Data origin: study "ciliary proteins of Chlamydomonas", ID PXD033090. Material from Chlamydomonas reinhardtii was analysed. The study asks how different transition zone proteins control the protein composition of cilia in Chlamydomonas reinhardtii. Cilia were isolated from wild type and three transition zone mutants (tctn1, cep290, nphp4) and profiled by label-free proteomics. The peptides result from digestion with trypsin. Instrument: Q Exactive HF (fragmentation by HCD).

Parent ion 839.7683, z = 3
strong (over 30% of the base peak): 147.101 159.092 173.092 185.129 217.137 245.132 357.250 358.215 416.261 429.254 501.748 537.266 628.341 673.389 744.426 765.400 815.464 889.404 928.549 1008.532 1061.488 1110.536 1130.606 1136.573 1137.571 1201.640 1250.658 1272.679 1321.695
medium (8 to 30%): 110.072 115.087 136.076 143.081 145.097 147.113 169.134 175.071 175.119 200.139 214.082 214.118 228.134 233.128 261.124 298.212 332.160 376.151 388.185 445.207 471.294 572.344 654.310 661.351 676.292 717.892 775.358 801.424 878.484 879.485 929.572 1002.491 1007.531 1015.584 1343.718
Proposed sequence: ATPYAGTDAVNIAAAN[+0.9840]SLAATTNPLK
Confidence in the match: near certain
Modifications: deamidation on N16
Monoisotopic mass: 2516.2758 Da
Error: +2.9 ppm
Share of listed intensity explained: 34%
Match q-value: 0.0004
Peaks accounted for: 147.113 (y1) | 357.250 (y3) | 471.294 (y4) | 572.344 (y5) | 673.389 (y6) | 744.426 (y7) | 815.464 (y8) | 928.549 (y9) | 1015.584 (y10) | 1130.606 (y11) | 1201.640 (y12) | 1272.679 (y13) | 1343.718 (y14) | 1007.531 (y21^2) | 173.092 (b2) | 1061.488 (b11) | 145.097 (a2) | 214.118 (internal-AAA) | 332.160 (internal-PYA) | 388.185 (internal-ATTN) | 136.076 (Y immonium)